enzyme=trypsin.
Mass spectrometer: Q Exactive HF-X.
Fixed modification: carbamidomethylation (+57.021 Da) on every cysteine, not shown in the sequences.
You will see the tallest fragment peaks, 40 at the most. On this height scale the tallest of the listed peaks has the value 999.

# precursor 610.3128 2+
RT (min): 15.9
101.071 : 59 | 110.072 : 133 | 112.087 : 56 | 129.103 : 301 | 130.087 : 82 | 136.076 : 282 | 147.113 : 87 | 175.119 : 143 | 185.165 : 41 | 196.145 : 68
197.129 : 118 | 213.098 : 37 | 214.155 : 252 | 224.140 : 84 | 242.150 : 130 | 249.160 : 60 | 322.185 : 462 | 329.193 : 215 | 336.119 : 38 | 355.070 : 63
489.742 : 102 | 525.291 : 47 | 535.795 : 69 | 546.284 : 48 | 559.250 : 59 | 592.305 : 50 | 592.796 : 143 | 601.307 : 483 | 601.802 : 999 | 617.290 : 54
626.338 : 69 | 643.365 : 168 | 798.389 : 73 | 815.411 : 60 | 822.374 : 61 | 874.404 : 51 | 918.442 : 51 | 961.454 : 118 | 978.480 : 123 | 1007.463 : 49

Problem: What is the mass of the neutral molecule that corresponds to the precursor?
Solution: Using (m/z − 1.00728) × 2, the mass is 1218.611 Da.

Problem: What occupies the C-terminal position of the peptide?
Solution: Arginine (R)

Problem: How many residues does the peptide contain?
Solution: Number of residues: 11.

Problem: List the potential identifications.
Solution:
* QLYGDTGRPGR (99%)

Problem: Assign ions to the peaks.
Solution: 601.802 -> p-NH3(2+) | 601.307 -> p-H2O(2+) | 322.185 -> y6(2+) | 136.076 -> imm. Y | 214.155 -> a2 | 329.193 -> y3 | 643.365 -> y6 | 175.119 -> y1 | 242.150 -> b2 | 978.480 -> y9 | 961.454 -> y9-NH3 | 489.742 -> y9(2+) | 224.140 -> b2-H2O | 798.389 -> y8-NH3 | 626.338 -> y6-NH3 | 815.411 -> y8 | 559.250 -> b5-H2O | 101.071 -> a1 | 112.087 -> imm. R-NH3 | 874.404 -> b8-NH3 | 546.284 -> y10(2+) | 525.291 -> y5-NH3 | 336.119 -> int(YGD)

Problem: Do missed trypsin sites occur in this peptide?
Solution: No, none.